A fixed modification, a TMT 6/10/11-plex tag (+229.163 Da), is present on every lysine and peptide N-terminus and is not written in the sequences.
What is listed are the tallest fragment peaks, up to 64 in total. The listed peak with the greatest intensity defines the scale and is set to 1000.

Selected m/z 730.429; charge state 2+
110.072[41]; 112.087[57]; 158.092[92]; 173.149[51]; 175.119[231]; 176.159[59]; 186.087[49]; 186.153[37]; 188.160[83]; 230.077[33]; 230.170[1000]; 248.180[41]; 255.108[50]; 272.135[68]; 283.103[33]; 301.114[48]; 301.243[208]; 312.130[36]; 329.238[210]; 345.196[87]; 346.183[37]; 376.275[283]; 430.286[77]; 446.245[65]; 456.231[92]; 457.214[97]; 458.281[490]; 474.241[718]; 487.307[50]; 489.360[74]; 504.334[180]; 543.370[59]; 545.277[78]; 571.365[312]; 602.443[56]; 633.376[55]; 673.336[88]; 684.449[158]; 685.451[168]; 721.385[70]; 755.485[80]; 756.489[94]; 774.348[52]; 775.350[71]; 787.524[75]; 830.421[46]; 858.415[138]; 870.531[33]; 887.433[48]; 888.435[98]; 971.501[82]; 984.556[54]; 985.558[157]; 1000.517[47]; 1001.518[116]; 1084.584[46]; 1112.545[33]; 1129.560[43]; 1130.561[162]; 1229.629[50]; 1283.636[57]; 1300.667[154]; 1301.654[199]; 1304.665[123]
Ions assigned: 230.170 whole tag; 345.196 b1; 376.275 y1; 446.245 a2; 456.231 b2-H2O; 474.241 b2; 489.360 y2; 545.277 b3; 602.443 y3; 673.336 b4; 787.524 y5; 830.421 a6; 858.415 b6; 971.501 b7; 1084.584 b8
Candidates, best first: {"DEAQGQLLK": "99%"}
Mods: only the fixed ones
Molecular formula: C58[13C]8H112N14[15N]2O20
Intensity explained: 38%
Bonds covered: 7 of 8
Source protein: Glycerol-3-phosphate dehydrogenase [NAD(+)] (GPD1, A0A3Q2HV72)
Position in protein: 170-178
Taxon: Equus caballus
Probable second peptide in the scan: VEIIANDQGNR/2 at m/z 729.40, with 175.119 y1; 346.183 y3; 458.281 b2; 571.365 b3; 684.449 b4; 755.485 b5; 774.348 y7; 887.433 y8; 984.556 b7; 1000.517 y9; 1129.560 y10

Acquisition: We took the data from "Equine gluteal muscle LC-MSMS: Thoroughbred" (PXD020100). Sample source (organism): Equus caballus. Recorded for this sample: strain: Thoroughbred; material: gluteus medius muscle; mixed groups: 5 RER-susceptible and 5 control horses in one TMT11 multiplex. The peptides result from digestion with trypsin. For these measurements the instrument was Q Exactive HF.